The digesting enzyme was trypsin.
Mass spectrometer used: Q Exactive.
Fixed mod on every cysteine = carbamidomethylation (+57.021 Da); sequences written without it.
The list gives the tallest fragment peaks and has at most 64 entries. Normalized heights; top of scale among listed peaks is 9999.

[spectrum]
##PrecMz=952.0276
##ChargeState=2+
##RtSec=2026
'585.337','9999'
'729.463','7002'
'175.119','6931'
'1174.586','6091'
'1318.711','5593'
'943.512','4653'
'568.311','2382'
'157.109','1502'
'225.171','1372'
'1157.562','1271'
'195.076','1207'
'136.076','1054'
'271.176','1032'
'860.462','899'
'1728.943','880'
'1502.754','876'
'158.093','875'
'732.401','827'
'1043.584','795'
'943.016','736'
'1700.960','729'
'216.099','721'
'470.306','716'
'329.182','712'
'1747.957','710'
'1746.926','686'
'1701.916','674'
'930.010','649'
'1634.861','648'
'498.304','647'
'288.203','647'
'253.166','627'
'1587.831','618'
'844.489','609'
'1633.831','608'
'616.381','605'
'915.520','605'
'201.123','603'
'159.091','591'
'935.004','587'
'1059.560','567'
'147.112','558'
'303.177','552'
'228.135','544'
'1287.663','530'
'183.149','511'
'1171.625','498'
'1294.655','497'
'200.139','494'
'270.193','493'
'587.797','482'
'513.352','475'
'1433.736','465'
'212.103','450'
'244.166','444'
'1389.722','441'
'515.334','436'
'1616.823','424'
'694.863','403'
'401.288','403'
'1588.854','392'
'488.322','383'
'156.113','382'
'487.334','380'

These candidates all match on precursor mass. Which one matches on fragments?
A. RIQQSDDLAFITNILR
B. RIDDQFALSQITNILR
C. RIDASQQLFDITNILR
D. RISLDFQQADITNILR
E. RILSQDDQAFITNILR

Choose D, RISLDFQQADITNILR. Per candidate, the matched b and y ions number 15 for A, 15 for B, 17 for C, 24 for D and 17 for E.

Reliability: 0.99
Peak labels: 157.11 = y(1)-18, 158.09 = y(1)-17, 175.12 = y(1), 200.14 = internal NI-28, 201.12 = internal IS, 216.10 = internal TN, 228.14 = internal NI, 253.17 = b(2)-17, 270.19 = b(2), 271.18 = y(2)-17, 288.20 = y(2), 329.18 = internal ITN, 401.29 = y(3), 470.31 = b(4), 498.30 = y(4)-17, 515.33 = y(4), 568.31 = b(5)-17, 585.34 = b(5), 587.80 = b(10)^2, 616.38 = y(5), 694.86 = b(12)^2, 729.46 = y(6), 732.40 = b(6), 844.49 = y(7), 860.46 = b(7), 915.52 = y(8), 943.02 = prec-18^2, 943.51 = prec-17^2, 1043.58 = y(9), 1059.56 = b(9), 1157.56 = b(10)-17, 1174.59 = b(10), 1287.66 = b(11), 1318.71 = y(11), 1433.74 = y(12), 1502.75 = b(13), 1616.82 = y(14)-17, 1728.94 = b(15), 1746.93 = y(15)